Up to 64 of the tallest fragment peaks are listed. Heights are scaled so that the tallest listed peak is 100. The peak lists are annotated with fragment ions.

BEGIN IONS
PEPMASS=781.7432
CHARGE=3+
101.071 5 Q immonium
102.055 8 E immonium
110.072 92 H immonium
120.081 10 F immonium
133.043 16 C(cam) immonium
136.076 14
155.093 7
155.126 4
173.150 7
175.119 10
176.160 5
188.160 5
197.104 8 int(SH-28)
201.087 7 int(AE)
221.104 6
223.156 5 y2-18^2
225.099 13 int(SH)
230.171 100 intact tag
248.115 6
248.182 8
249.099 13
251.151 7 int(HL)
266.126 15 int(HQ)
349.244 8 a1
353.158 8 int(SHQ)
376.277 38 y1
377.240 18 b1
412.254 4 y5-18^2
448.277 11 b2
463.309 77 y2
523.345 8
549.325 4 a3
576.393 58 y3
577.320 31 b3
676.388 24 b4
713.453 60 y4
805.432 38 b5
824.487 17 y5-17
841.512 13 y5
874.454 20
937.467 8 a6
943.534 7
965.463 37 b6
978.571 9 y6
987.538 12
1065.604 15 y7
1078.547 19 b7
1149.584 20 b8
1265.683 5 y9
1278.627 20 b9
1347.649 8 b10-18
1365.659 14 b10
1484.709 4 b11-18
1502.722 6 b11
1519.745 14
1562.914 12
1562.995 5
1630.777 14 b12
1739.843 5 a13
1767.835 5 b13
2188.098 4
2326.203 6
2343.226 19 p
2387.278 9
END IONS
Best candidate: [TMT6plex]-FAEVEC[Carbamidomethyl]LAESHQHLSK[TMT6plex]
Probability: 99%
Alternatives: none
Protein match: Chromodomain-helicase-DNA-binding protein 4 (CHD4, Q14839)
Position in protein: 1822-1837
Taxon: Homo sapiens

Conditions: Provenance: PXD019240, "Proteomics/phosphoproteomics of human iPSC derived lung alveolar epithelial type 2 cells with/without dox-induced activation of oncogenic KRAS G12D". Material from Homo sapiens was analysed. Sample conditions: strain: iPSC line with NKX2-1 GFP and SFTPC tdTomato reporters; material: iPSC-derived alveolar epithelial type 2 cells; genotype: doxycycline-inducible KRAS G12D in AAVS1; extract: whole proteome; tmt mix: doxycycline vs vehicle. enzyme=trypsin. Spectra from Q Exactive HF-X. The software merged each recognised isotope cluster into one peak at charge 1.